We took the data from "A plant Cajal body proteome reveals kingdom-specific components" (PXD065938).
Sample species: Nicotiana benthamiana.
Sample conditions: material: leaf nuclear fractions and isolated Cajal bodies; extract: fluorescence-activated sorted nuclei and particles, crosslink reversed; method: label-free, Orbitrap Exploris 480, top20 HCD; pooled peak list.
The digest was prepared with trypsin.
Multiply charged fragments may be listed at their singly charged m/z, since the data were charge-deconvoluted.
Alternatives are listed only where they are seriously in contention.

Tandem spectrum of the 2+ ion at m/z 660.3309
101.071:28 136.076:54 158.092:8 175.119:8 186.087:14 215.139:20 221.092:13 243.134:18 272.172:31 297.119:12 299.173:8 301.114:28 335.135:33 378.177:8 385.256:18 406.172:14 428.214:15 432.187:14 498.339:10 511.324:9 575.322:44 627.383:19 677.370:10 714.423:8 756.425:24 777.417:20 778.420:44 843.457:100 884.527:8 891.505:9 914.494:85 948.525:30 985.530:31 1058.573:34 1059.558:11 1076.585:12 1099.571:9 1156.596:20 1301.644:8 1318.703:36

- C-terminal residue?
  It is arginine (R).

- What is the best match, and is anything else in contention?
  YGNAASEEILPR
Reliability: 99%

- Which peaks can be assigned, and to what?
  843.457  y7+
914.494  y8+
136.076  imm(Y)
335.135  b3+
985.530  y9+
272.172  y2+
756.425  y6+
1156.596  y11+
215.139  internal-EI-CO
627.383  y5+
385.256  y3+
243.134  internal-EI
186.087  internal-NA
406.172  b4+
221.092  b2+
498.339  y4+
1099.571  y10+
175.119  y1+
378.177  a4+
158.092  y1-NH3+